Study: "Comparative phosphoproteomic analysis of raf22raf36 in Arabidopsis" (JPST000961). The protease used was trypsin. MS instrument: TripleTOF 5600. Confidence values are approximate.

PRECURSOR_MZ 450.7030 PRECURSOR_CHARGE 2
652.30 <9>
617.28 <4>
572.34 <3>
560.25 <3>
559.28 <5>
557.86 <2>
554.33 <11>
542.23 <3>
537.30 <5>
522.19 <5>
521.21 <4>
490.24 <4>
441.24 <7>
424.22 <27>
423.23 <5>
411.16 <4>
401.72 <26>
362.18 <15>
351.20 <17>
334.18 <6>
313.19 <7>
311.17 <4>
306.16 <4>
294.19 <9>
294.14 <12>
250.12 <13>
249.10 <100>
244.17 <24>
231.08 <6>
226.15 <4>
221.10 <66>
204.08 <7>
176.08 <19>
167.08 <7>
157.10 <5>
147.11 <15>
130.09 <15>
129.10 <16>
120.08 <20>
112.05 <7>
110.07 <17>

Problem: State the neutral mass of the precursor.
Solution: The m/z less the proton mass (1.00728), all multiplied by 2, is 899.391 Da.

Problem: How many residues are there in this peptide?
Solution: 7 residues long.

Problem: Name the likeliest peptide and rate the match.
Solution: [-17.0265]-QHLQS[+79.9663]PK (secure)

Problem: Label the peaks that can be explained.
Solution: 147.11 is y1, 244.17 is y2, 411.16 is y3, 652.30 is y5, 249.10 is b2, 362.18 is b3, 490.24 is b4, 129.10 is y1-H2O, 130.09 is y1-NH3, 226.15 is y2-H2O, 313.19 is y3-H3PO4, 441.24 is y4-H3PO4, 521.21 is y4-H2O, 522.19 is y4-NH3, 554.33 is y5-H3PO4, 221.10 is a2, 334.18 is a3, 401.72 is prec-H3PO4^2+, 110.07 is immonium H

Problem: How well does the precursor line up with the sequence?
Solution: A theoretical m/z of 450.7024 puts the error at +1.3 ppm.

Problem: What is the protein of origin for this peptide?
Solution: Uncharacterized protein T2E22.20 (T2E22.20, Q9C7A7), residues 219 to 225; the same sequence is also encoded elsewhere (other genes: 1).

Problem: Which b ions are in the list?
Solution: b2, b3 and b4.